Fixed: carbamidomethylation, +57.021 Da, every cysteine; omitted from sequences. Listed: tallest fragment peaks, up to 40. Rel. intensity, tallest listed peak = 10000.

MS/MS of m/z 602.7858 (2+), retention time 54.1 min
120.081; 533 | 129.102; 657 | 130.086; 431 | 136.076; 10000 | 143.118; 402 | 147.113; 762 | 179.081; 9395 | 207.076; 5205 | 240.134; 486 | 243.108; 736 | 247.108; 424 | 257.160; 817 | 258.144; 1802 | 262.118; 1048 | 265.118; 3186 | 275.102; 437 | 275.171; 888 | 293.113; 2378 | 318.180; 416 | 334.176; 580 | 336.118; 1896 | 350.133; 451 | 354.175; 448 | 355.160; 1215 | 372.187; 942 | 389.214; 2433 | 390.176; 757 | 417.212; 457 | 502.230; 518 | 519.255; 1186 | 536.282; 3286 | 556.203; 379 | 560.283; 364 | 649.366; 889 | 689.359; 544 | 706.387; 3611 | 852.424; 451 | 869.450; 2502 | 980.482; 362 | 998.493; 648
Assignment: [+43.0058]-YEYGIFNQK
Reliability: 99%
Modified residues: carbamylation on the N-terminus | Monoisotopic mass: 1203.5560 Da | Error: +0.8 ppm | Backbone bonds with an ion: 8 of 8 | Protein: Glycogen phosphorylase, liver form (PYGL, P06737) | Position in protein: 162-170 | Neutral mass: 1203.557 Da | Stretches of unproven order: none
Marked peaks:
120.081; 533 "imm F" | 129.102; 657 "y1-H2O" | 130.086; 431 "y1-NH3" | 136.076; 10000 "imm Y" | 143.118; 402 "n/a" | 147.113; 762 "y1" | 179.081; 9395 "a1" | 207.076; 5205 "b1" | 240.134; 486 "n/a" | 243.108; 736 "internal-NQ" | 247.108; 424 "n/a" | 257.160; 817 "y2-H2O" | 258.144; 1802 "y2-NH3" | 262.118; 1048 "internal-FN" | 265.118; 3186 "internal-EY-CO" | 275.102; 437 "internal-EY-H2O" | 275.171; 888 "y2" | 293.113; 2378 "internal-EY" | 318.180; 416 "internal-GIF" | 334.176; 580 "internal-YGI" | 336.118; 1896 "b2" | 350.133; 451 "internal-EYG" | 354.175; 448 "n/a" | 355.160; 1215 "n/a" | 372.187; 942 "y3-NH3" | 389.214; 2433 "y3" | 390.176; 757 "internal-FNQ" | 417.212; 457 "n/a" | 502.230; 518 "n/a" | 519.255; 1186 "y4-NH3" | 536.282; 3286 "y4" | 556.203; 379 "b4" | 560.283; 364 "n/a" | 649.366; 889 "y5" | 689.359; 544 "y6-NH3" | 706.387; 3611 "y6" | 852.424; 451 "y7-NH3" | 869.450; 2502 "y7" | 980.482; 362 "y8-H2O" | 998.493; 648 "y8"

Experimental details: This one is from Homo sapiens. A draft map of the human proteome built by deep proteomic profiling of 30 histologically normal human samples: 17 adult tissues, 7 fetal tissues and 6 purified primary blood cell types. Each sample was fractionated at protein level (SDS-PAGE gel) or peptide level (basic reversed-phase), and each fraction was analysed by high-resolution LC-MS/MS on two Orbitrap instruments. Experimental condition: clinical group: histologically normal; time: adult; material: monocytes; extract: basic reversed-phase peptide fractionation; method: basic reversed-phase fractionation, LTQ Orbitrap Elite; fraction: 10. The protease here was trypsin. Precursors were fragmented using HCD.